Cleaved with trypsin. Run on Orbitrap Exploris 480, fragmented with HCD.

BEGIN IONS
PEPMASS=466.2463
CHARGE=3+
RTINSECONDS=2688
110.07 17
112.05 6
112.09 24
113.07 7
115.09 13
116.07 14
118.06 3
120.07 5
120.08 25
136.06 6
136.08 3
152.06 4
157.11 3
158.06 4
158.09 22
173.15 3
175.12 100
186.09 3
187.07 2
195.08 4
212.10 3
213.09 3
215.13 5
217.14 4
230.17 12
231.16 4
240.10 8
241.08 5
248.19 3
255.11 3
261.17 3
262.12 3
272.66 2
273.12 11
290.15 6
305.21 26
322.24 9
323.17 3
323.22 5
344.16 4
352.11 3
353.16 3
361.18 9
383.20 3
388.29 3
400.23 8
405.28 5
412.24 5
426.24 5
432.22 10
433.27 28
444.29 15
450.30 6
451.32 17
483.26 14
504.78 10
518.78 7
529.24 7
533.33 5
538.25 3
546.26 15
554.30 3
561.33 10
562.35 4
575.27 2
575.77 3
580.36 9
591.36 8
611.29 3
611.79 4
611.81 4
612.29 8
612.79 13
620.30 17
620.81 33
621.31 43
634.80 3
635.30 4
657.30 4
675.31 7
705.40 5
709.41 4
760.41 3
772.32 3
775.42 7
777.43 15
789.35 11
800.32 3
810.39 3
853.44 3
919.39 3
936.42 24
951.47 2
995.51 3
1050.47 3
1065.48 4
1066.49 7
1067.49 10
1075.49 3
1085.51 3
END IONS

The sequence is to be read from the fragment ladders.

A neutral mass of 1395.717 Da follows from the precursor at m/z 466.2463 with charge 3+.

Series: y; read from: C-terminus; start: water plus a proton (19.018):
y1 175.12: +156.10 = R
y2 290.15: +115.03 = D
y3 361.18: +71.03 = A
y4 432.22: +71.04 = A
y5 546.26: +114.04 = N
y6 675.31: +129.05 = E
y7 789.35: +114.04 = N
y8 936.42: +147.07 = F
Final y -> MH+: 460.30 = R with the terminal +304.21

Peptide: [TMTpro]-RFNENAADR | calculated mass: 1395.718 Da.

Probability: 99%
Ion assignments: 175.12 y_1 +R, 290.15 y_2 +D, 361.18 y_3 +A, 432.22 y_4 +A, 546.26 y_5 +N, 675.31 y_6 +E, 789.35 y_7 +N, 936.42 y_8 +F, 231.16 b_1^2 +[TMTpro]-R, 426.24 b_4^2 +FNE, 483.26 b_5^2 +N, 518.78 b_6^2 +A, 554.30 b_7^2 +A, 611.81 b_8^2 +D, 157.11 y_1-H2O, 158.09 y_1-NH3, 273.12 y_2-NH3, 344.16 y_3-NH3, 529.24 y_5-NH3, 657.30 y_6-H2O, 772.32 y_7-NH3, 919.39 y_8-NH3, 591.36 b_2-NH3, 705.40 b_3-NH3, 112.09 R-NH3 immonium, 120.08 F immonium, 305.21 intact tag